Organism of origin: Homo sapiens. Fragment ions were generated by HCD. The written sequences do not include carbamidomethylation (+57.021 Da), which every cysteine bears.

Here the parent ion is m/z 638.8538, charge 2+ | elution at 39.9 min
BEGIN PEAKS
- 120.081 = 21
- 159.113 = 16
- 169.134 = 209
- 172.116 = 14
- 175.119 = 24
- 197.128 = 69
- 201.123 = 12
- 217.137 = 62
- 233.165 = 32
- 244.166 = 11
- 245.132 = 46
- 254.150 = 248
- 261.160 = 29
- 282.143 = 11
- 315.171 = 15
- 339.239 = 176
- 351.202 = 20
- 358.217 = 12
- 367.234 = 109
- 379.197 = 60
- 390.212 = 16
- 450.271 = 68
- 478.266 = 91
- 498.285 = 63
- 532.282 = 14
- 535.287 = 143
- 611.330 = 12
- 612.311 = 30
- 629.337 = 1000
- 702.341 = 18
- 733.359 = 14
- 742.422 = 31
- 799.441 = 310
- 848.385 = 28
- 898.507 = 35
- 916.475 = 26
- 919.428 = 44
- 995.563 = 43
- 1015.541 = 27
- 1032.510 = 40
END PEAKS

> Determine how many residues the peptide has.
A total of 13 residues.

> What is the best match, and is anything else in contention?
(pyro)-QAVPVGIPAASQR
P(correct): 99%
Could also be: -

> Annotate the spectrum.
175.119 y1; 390.212 y3; 532.282 y5; 629.337 y6; 315.171 y6^2+; 742.422 y7; 799.441 y8; 898.507 y9; 995.563 y10; 498.285 y10^2+; 282.143 b3; 379.197 b4; 478.266 b5; 535.287 b6; 611.330 y6-18; 612.311 y6-17; 254.150 a3; 351.202 a4; 450.271 a5; 169.134 internal VP-28; 197.128 internal VP; 367.234 internal AVPV

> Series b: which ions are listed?
b3, b4, b5 and b6.

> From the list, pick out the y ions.
y1, y3, y5, y6, y7, y8, y9 and y10.